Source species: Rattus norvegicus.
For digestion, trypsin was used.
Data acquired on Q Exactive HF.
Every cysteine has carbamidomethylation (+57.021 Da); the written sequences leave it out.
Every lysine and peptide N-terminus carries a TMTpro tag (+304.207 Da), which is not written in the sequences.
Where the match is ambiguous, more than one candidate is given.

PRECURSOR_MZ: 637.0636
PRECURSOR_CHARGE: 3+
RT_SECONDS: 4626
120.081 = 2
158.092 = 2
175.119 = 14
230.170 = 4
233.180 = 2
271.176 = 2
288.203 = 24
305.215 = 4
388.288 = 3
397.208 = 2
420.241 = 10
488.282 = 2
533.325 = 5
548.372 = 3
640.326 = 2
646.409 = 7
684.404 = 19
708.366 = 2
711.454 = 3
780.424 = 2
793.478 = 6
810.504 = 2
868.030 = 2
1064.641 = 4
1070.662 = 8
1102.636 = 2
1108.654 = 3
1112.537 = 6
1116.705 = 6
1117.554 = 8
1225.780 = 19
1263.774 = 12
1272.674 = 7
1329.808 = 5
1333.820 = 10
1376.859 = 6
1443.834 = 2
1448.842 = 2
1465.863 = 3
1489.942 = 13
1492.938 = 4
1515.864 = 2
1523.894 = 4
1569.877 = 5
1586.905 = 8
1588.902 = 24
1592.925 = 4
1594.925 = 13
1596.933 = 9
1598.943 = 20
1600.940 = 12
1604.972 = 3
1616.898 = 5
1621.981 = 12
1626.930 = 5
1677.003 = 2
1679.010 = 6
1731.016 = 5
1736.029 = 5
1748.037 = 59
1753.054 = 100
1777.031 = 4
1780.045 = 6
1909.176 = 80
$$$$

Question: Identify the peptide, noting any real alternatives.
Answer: DLLFKPVAELR
Conf.: almost certain
Other candidates: none found

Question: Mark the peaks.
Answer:
* 175.119 = y1
* 288.203 = y2
* 488.282 = y4
* 684.404 = y6
* 1116.705 = y7
* 1263.774 = y8
* 1376.859 = y9
* 1489.942 = y10
* 420.241 = b1
* 533.325 = b2
* 646.409 = b3
* 793.478 = b4
* 1225.780 = b5
* 711.454 = b7 2+
* 1492.938 = b8
* 1621.981 = b9
* 868.030 = b10 2+
* 158.092 = y1-NH3
* 271.176 = y2-NH3
* 1909.176 = precursor
* 397.208 = internal PVAE
* 120.081 = F immonium
* 305.215 = cleaved tag

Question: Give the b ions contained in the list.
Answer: b1, b2, b3, b4, b5, b7, b8, b9 and b10.

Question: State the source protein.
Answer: ATP-dependent 6-phosphofructokinase, platelet type (Pfkp, P47860), residues 726 to 736.

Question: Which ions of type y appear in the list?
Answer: y1, y2, y4, y6, y7, y8, y9 and y10.

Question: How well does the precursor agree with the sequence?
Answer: The expected m/z is 637.0637, making the error -0.2 ppm.